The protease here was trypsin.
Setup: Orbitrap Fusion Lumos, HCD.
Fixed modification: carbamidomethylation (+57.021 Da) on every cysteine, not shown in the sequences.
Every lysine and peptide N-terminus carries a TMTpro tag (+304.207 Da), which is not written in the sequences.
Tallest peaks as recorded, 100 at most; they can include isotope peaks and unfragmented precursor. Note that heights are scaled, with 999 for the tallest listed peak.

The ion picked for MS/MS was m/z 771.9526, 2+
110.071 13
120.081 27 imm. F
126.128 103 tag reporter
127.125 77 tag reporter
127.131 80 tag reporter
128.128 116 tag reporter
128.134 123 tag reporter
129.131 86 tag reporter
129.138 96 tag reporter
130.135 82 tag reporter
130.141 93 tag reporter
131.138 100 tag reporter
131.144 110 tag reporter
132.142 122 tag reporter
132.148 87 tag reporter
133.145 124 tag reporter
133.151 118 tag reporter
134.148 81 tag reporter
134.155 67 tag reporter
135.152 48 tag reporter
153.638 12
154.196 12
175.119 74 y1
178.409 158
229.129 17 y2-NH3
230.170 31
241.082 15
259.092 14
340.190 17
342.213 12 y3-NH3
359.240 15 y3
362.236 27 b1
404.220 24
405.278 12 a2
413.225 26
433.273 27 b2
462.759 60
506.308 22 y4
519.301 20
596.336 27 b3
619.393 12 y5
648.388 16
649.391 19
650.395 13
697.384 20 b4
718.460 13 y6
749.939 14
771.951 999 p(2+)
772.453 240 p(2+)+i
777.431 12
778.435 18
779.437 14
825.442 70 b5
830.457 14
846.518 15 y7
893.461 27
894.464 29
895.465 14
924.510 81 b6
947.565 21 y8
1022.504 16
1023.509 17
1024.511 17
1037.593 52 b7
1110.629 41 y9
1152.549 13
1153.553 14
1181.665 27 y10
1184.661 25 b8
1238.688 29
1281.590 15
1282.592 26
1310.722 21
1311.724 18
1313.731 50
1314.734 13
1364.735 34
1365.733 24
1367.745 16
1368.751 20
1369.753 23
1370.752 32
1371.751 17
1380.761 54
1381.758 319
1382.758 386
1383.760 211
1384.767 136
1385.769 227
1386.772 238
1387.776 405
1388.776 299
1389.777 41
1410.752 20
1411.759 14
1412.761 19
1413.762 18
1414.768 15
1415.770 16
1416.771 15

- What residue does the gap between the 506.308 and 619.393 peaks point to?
  Peak-to-peak difference 113.085; matches leucine or isoleucine (L/I), residue mass 113.084.

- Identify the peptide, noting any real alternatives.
  GAYTQVIFLAR
Reliability: 0.99

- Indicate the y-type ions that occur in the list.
  y1, y3, y4, y5, y6, y7, y8, y9 and y10.

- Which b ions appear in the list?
  b1, b2, b3, b4, b5, b6, b7 and b8.